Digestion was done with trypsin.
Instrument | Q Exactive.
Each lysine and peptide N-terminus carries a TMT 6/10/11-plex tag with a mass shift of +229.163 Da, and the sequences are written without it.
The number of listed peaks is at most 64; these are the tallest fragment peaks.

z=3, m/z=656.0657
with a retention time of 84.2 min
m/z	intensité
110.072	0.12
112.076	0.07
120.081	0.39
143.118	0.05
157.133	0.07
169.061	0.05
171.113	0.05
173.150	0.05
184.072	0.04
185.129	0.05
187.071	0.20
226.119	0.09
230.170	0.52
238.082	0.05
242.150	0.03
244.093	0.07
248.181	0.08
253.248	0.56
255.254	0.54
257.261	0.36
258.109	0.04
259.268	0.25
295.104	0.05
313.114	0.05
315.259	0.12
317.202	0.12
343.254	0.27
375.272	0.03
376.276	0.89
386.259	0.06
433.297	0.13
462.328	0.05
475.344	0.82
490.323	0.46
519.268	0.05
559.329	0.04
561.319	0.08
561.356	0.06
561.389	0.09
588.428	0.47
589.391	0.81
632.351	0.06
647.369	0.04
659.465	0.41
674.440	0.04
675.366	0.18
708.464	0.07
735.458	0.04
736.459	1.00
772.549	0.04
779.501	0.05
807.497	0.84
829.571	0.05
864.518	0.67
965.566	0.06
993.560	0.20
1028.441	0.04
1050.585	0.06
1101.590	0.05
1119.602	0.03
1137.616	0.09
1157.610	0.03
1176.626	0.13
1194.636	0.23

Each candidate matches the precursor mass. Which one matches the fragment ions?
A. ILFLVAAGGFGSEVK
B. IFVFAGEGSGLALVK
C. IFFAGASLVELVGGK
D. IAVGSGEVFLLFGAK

B; IFVFAGEGSGLALVK. Matches (b and y ions) = 3 for A, 16 for B, 5 for C and 2 for D.

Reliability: 0.99
Assigned peaks: 736.459 = b4; 376.276 = y1; 807.497 = b5; 475.344 = y2; 589.391 = b3; 864.518 = b6; 230.170 = tag ion; 588.428 = y3; 490.323 = b2; 659.465 = y4; 120.081 = F immonium; 343.254 = b1; 1194.636 = b10; 993.560 = b7; 187.071 = int. GE; 1176.626 = b10-H2O; 315.259 = a1; 1137.616 = b9; 708.464 = a4; 157.133 = int. LA-CO; 244.093 = int. GEG; 1050.585 = b8; 965.566 = a7; 143.118 = int. GL-CO; 171.113 = int. GL; 829.571 = y6; 185.129 = int. LA; 779.501 = a5; 462.328 = a2; 169.061 = int. GE-H2O; 258.109 = int. AGE; 772.549 = y5; 1119.602 = b9-H2O; 242.150 = int. GLA